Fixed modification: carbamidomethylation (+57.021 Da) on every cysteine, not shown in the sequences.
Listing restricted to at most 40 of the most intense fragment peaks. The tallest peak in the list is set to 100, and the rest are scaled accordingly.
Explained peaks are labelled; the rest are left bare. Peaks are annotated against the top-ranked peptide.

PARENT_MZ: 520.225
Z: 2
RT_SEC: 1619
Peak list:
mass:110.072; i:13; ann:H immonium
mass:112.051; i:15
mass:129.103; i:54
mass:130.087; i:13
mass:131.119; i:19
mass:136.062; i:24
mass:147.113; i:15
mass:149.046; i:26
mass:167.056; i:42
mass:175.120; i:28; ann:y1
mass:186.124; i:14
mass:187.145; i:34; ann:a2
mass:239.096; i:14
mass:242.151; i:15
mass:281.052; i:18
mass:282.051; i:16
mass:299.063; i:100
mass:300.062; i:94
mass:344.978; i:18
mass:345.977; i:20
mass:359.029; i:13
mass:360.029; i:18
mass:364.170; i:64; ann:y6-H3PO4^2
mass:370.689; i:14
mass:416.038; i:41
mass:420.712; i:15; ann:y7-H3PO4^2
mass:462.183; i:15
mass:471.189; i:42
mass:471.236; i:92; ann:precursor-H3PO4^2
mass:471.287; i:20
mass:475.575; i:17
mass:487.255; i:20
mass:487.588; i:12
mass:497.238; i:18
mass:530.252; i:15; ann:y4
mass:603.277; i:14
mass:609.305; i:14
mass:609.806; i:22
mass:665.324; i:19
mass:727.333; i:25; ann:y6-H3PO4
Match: TLS(ph)QMSHR, near certain, 98%
Modified residues: phosphorylation on S3
Share of listed intensity explained: 26%
Cleavages seen: 2 of 7
Protein's organism: Homo sapiens
Neutral mass: 1038.435 Da
Residues whose order the peaks leave open: T1-Q4, M5-H7

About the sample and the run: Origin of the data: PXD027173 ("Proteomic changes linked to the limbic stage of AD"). Species: Homo sapiens. Experimental condition: material: brain tissue, perirhinal cortex; clinical group: Alzheimer's disease (Braak stage III-IV); extract: Fe(III)-IMAC phosphopeptide enrichment. The digestion used trypsin. Fragmentation: HCD; instrument: Q Exactive HF.